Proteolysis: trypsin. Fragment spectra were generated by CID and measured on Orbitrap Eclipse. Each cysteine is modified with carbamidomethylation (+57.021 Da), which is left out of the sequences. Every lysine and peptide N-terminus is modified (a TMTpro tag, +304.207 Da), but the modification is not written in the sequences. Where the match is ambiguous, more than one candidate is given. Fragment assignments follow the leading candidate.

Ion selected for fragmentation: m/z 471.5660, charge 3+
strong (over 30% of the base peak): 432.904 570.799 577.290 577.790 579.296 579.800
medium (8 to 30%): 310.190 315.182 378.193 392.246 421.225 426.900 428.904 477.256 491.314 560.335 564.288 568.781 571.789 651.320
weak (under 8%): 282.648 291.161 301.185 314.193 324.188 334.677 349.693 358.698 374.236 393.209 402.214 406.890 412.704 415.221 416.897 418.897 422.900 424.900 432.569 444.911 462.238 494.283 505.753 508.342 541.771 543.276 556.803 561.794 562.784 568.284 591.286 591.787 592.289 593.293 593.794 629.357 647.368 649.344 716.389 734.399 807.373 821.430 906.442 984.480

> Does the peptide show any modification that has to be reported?
Yes, namely phosphorylation on S3.

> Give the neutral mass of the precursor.
1411.676 Da, found by subtracting 1.00728 from the m/z and multiplying the difference by 3.

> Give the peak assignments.
b8-H3PO4++ at 570.799, y4-NH3 at 564.288, y6++ at 378.193, b1 at 392.246, y5-NH3 at 651.320, y3-NH3 at 477.256, b3-H3PO4 at 560.335, b2 at 491.314, b4-H3PO4 at 647.368, y5++ at 334.677, b5-H3PO4 at 734.399, y4++ at 291.161, y3 at 494.283, b6-H3PO4 at 821.430, y7-H3PO4++ at 412.704, y8-H3PO4++ at 462.238, y2-NH3 at 314.193, y4-NH3++ at 282.648

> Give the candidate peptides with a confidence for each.
SVS[Phospho]SSSYRR
P(correct): 0.98
Lower-ranked matches: -

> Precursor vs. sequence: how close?
The theoretical m/z is 471.5667, which gives an error of -1.4 ppm.